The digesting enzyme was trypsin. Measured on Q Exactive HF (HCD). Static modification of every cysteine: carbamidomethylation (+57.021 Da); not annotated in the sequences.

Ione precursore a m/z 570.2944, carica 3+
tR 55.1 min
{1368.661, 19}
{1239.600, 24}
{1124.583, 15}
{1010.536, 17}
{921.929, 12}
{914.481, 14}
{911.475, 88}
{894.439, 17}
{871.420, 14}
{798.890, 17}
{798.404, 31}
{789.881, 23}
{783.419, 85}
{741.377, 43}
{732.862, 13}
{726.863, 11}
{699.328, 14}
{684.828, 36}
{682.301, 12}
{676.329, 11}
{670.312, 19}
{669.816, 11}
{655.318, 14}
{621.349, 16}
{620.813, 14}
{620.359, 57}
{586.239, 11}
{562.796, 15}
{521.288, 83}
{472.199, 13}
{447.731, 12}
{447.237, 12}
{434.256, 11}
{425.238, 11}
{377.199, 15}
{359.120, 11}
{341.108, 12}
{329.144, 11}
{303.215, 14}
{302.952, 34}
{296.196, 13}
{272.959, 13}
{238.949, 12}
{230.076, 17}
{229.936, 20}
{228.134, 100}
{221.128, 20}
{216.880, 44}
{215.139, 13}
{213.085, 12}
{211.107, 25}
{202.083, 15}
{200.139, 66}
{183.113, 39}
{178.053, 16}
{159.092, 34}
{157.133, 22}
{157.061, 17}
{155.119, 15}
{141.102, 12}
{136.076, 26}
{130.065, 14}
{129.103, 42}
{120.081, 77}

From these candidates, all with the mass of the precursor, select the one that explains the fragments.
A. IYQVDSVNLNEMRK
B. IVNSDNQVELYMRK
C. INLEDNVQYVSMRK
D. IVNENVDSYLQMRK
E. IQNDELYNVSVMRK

Answer: C
Match counts for b and y ions: 3 for A, 3 for B, 16 for C, 4 for D and 4 for E.

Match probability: 99%
Interpreted peaks:
129.103,y1-H2O
136.076,immonium Y
200.139,a2
202.083,internal DN-CO
211.107,b2-NH3
228.134,b2
230.076,internal DN
303.215,y2
329.144,internal DNV
341.108,internal EDN-H2O
359.120,internal EDN
434.256,y3
447.237,y7-H2O^2+
447.731,y7-NH3^2+
521.288,y4
562.796,y9^2+
620.359,y5
676.329,y11-NH3^2+
682.301,b6-NH3
684.828,y11^2+
699.328,b6
732.862,y12-NH3^2+
741.377,y12^2+
783.419,y6
789.881,y13-NH3^2+
798.404,b7
894.439,y7-NH3
911.475,y7
1010.536,y8
1124.583,y9
1239.600,y10
1368.661,y11